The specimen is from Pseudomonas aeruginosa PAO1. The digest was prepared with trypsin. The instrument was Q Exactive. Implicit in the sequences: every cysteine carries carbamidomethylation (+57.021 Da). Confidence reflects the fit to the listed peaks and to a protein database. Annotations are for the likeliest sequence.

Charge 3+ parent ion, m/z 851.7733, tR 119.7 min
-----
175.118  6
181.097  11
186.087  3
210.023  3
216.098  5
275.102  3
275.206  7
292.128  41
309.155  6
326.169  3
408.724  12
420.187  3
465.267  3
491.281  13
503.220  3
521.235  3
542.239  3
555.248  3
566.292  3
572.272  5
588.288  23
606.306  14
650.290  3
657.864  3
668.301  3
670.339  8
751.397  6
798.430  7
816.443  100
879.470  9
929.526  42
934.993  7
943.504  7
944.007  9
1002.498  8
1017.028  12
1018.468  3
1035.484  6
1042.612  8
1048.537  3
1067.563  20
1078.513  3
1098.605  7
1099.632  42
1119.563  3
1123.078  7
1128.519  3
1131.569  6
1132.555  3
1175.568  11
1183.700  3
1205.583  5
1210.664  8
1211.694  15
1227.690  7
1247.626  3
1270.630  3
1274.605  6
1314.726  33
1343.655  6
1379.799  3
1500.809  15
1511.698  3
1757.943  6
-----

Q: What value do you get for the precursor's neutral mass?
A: Using (m/z − 1.00728) × 3, the mass is 2552.298 Da.

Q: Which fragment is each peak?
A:
186.09: int(QG)
216.10: int(SQ)
275.21: y2+
292.13: b3+
326.17: int(PID)
408.72: y7++
420.19: b4+
465.27: y8++
491.28: y4+
503.22: b5-H2O+
521.24: b5+
606.31: y5+
650.29: b6-H2O+
657.86: y12++
668.30: b6+
670.34: int(PIDSEK)
798.43: y7-H2O+
816.44: y7+
879.47: y16++
929.53: y8+
934.99: y17-NH3++
943.50: y17++
944.01: y17++ isotope
1017.03: y18++
1035.48: b10-H2O+
1042.61: y9+
1067.56: y19++
1099.63: y10+
1123.08: y20-NH3++
1210.66: y11-NH3+
1227.69: y11+
1314.73: y12+
1500.81: y13+
1511.70: b14+
1757.94: y16+

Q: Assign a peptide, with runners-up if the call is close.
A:
1) GAYQTFQGSLWSQGILPIDSEKK, probability 0.99

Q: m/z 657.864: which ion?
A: For m/z 657.864, the assignment is y12++: the last 12 residues (SQGILPIDSEKK), charge 2+.

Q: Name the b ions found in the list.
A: b3, b4, b5, b6 and b14.